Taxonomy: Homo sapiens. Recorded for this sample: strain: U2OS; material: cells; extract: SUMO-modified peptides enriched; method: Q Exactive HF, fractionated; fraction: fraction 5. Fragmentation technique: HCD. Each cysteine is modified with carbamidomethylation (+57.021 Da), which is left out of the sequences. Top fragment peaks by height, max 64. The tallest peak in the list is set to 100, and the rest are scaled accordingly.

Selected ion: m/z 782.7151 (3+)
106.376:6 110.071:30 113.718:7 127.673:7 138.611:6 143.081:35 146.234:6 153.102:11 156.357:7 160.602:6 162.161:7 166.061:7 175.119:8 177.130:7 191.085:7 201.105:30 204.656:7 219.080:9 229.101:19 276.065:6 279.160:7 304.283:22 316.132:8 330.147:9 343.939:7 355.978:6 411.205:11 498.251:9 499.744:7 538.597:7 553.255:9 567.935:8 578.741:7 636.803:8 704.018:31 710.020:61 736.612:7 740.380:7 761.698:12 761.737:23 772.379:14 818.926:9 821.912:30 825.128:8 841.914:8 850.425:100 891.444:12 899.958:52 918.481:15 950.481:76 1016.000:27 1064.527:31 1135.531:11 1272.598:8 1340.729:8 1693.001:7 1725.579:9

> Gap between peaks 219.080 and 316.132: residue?
The observed gap, 97.052, agrees with the residue mass of proline (P), 97.053.

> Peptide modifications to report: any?
Yes. Modification list: oxidation on M14.

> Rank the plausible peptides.
SMPMTVGVTGIHPM[Oxidation]NSISSLDR [0.99]

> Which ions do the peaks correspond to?
175.119 -> y1+ | 891.444 -> y8+ | 1135.531 -> y10+ | 1272.598 -> y11+ | 636.803 -> y11++ | 772.379 -> y14++ | 821.912 -> y15++ | 850.425 -> y16++ | 899.958 -> y17++ | 950.481 -> y18++ | 1016.000 -> y19++ | 1064.527 -> y20++ | 710.020 -> y20+++ | 219.080 -> b2+ | 316.132 -> b3+ | 740.380 -> y14-CH4SO++ | 841.914 -> y16-NH3++ | 918.481 -> y18-CH4SO++ | 191.085 -> a2+ | 201.105 -> internal MP-CO | 229.101 -> internal MP | 330.147 -> internal PMT | 110.071 -> H immonium